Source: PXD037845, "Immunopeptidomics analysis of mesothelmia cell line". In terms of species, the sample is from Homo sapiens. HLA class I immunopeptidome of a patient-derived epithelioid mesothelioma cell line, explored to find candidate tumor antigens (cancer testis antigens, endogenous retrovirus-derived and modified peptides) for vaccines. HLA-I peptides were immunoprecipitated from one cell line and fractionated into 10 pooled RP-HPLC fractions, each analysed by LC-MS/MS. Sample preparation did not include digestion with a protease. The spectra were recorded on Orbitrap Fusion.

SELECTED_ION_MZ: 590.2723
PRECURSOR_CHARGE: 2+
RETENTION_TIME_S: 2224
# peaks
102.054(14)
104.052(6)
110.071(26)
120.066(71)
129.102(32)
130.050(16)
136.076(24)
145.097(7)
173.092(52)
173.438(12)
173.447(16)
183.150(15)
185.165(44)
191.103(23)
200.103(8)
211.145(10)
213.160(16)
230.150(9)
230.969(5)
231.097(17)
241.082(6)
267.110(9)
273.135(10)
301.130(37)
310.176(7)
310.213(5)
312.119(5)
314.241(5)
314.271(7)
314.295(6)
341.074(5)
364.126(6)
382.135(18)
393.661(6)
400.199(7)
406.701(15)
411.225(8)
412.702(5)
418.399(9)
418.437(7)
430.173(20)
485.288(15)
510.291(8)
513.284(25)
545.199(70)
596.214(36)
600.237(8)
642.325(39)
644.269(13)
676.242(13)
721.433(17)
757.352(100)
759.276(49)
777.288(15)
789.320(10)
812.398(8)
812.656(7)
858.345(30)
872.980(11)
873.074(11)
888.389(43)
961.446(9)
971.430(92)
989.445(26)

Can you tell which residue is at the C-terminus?
T, threonine.

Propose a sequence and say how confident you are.
LVYHEDMTAT
Probability correct: 0.99

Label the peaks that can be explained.
y1 at 120.066; y2 at 191.103; b2 at 213.160; b4 at 513.284; b5 at 642.325; b6 at 757.352; b7 at 888.389; b8 at 989.445; y1-H2O at 102.054; y2-H2O at 173.092; y7-H2O++ at 393.661; b8-H2O at 971.430; a2 at 185.165; a4 at 485.288; a8 at 961.446; HE internal at 267.110; YH-CO internal at 273.135; YH internal at 301.130; HED-H2O internal at 364.126; HED internal at 382.135; VYH internal at 400.199; YHE internal at 430.173; YHED internal at 545.199; immonium M at 104.052; immonium H at 110.071; immonium Y at 136.076

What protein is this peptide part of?
Polyamine deacetylase HDAC10 (HDAC10, Q969S8), residues 5 to 14.

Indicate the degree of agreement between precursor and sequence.
Theoretical m/z 590.2712; mass error +1.9 ppm.